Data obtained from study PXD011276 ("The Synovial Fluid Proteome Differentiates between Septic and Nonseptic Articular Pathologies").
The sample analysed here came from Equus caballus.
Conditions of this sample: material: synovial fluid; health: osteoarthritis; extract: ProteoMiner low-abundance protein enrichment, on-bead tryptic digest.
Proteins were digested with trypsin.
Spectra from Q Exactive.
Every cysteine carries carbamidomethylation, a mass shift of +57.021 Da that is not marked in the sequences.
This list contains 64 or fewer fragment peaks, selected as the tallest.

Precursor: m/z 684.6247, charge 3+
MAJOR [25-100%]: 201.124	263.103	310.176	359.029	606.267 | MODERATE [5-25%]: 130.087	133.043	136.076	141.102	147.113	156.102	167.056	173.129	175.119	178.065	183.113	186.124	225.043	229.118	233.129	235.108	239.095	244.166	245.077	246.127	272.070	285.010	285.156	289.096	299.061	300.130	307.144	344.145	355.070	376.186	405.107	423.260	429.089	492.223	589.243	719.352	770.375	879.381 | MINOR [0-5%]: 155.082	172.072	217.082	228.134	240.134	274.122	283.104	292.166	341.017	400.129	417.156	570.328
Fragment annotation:
m/z 147.113: y1 +K
m/z 307.144: y2 +C
m/z 492.223: y4 +GQ
m/z 606.267: y5 +N
m/z 719.352: y6 +I
m/z 879.381: y7 +C
m/z 229.118: b2 +DI
m/z 344.145: b3 +D
m/z 130.087: y1-NH3
m/z 589.243: y5-NH3
m/z 201.124: a2
m/z 285.156: internal GNL
m/z 300.130: internal QGN
m/z 405.107: internal DEC
m/z 417.156: internal CQQ
m/z 133.043: immonium C(cam)
Assignment: DIDECQQGNLCINGQCK
Posterior probability: 0.99
PTMs: only the fixed ones
Chemical formula: C79H130N26O32S3
Backbone bonds with an ion: 8 of 16
Source protein: Latent-transforming growth factor beta-binding protein 1 (LTBP1, F6W6E8)
Protein positions: 1075-1091
Species: Equus caballus
Observed mass: 2050.852 Da
Order taken from the database: D1-I2, E4-L10, G14-Q15